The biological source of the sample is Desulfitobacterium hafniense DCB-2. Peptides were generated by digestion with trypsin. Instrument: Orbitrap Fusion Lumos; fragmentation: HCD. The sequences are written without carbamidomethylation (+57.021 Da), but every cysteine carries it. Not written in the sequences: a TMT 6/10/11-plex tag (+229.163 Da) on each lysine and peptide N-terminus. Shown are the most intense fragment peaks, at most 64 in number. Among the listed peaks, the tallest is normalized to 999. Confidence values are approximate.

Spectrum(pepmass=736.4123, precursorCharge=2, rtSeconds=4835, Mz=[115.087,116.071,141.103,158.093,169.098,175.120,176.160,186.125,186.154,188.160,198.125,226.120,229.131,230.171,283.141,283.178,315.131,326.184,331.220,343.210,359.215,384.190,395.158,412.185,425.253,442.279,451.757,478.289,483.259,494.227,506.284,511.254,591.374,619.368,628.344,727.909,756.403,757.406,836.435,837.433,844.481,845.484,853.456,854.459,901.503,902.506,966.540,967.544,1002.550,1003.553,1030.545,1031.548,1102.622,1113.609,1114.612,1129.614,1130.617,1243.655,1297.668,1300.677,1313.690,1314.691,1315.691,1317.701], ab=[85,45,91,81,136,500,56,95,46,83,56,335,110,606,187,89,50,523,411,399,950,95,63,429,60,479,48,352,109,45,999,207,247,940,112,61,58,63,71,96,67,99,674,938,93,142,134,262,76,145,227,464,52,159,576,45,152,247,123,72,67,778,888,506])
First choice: EFLPQGEVPAR (almost certain)
Modifications: only the fixed ones; Monoisotopic mass: 1470.8034 Da; Matched intensity: 60%; Bonds covered: 9 of 10; Protein: Phosphate acyltransferase (plsX, B8FRS7); Protein's organism: Desulfitobacterium hafniense; Observed mass: 1470.810 Da
Peaks accounted for:
ion	m/z
internal PA-CO	141.10
y(1)-NH3	158.09
internal PA	169.10
y(1)	175.12
internal PQ-CO	198.13
internal PQ	226.12
y(2)-NH3	229.13
intact tag	230.17
internal PQG	283.14
internal QGE	315.13
y(3)-NH3	326.18
a(1)	331.22
y(3)	343.21
b(1)	359.22
internal PQGE	412.19
y(4)-NH3	425.25
y(4)	442.28
a(2)	478.29
b(2)	506.28
internal PQGEV	511.25
a(3)	591.37
b(3)	619.37
y(6)	628.34
y(7)	756.40
y(8)-NH3	836.44
b(5)	844.48
y(8)	853.46
b(6)	901.50
y(9)	966.54
a(7)	1002.55
b(7)	1030.55
y(10)	1113.61
b(8)	1129.61